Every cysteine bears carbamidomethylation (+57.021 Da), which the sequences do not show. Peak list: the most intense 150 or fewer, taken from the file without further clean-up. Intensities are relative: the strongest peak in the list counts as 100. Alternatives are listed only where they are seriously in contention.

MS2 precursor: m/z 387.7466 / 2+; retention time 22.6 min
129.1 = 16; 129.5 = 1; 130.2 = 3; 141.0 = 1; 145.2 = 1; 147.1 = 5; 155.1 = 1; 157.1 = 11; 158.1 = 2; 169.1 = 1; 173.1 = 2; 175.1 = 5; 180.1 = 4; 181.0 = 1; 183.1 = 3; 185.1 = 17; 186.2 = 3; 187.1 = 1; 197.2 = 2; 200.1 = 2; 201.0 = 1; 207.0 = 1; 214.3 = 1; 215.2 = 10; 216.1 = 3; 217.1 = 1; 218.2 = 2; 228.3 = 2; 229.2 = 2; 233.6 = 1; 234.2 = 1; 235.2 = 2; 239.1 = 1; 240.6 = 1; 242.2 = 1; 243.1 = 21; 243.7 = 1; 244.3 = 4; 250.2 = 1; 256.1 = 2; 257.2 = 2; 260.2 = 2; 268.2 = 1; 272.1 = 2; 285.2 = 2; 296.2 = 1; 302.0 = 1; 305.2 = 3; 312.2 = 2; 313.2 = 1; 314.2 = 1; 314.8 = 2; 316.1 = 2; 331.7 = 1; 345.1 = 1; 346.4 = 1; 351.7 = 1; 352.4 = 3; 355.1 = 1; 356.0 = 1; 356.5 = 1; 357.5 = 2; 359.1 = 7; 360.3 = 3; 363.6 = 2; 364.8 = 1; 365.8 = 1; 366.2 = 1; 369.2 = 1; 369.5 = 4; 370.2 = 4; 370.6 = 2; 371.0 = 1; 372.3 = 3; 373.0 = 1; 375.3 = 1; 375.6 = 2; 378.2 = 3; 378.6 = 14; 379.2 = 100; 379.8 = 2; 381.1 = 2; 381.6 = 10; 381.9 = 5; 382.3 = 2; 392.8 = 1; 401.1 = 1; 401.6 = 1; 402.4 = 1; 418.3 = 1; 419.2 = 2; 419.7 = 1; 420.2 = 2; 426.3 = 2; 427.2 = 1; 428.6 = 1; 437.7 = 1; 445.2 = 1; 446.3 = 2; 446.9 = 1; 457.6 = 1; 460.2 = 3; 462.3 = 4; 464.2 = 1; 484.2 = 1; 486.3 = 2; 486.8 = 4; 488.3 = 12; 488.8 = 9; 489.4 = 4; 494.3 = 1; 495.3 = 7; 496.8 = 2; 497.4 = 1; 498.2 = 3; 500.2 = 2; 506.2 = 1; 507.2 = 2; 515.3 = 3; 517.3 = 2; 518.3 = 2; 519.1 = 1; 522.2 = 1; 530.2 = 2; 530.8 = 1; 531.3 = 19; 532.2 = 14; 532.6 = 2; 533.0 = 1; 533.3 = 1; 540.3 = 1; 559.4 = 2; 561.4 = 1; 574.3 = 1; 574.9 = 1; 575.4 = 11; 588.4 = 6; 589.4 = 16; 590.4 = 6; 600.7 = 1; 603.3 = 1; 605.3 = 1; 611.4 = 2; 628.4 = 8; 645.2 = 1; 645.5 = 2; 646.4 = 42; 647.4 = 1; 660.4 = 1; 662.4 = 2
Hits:
1) KALAMIK	fairly high
PTMs: none | Elemental formula: C35H67N9O8S | Theoretical neutral mass: 773.4833 Da | Mass error: -6.0 ppm | Share of listed intensity explained: 21% | Bond coverage: 5 of 6 | Organism: Prymnesium parvum | Neutral mass: 773.479 Da | Residues the ladder does not order: A4-M5
Marked peaks: 646.4 = y6, 243.1 = y2-NH3, 129.1 = y1-H2O, 378.6 = precursor-H2O^2+, 575.4 = y5, 147.1 = y1, 462.3 = y4, 498.2 = b5-NH3, 515.3 = b5, 183.1 = b2-NH3, 285.2 = a3, 647.4 = y6 isotope

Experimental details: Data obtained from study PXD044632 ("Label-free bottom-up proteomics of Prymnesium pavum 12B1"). Species sampled: Prymnesium parvum. Experimental condition: strain: 12B1; material: lyophilized cell pellet; extract: tryptic peptides (urea/SDS lysate). Digestion protease: trypsin. Instrument: Orbitrap Fusion; fragmentation: CID. Fragments were measured at unit resolution, so match them within 0.5 m/z.